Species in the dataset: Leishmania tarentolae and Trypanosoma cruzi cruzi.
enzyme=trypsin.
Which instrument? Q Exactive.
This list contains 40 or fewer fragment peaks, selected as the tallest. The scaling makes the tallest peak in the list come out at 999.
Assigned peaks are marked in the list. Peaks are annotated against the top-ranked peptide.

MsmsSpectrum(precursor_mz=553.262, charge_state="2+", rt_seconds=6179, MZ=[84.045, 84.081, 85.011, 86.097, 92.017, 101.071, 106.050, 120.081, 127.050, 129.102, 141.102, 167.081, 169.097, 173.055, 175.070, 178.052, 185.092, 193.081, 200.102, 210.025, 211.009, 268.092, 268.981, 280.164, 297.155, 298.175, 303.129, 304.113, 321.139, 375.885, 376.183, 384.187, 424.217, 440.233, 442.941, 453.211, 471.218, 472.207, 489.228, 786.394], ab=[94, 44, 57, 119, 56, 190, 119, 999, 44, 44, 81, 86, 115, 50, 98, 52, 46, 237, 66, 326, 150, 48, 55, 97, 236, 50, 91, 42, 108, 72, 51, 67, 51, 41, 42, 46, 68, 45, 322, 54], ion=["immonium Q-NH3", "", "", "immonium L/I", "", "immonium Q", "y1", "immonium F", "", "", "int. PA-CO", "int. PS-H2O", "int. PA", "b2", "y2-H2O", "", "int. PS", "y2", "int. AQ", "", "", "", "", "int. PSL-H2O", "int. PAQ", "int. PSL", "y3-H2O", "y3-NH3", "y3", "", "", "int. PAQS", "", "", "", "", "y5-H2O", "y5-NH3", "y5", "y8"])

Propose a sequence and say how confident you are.
GDFPSLPAQSS, probability 0.99

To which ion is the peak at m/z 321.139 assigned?
m/z 321.139 corresponds to y3, i.e. the last 3 residues (QSS), charge 1+.

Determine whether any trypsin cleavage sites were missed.
No.

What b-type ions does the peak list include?
b2.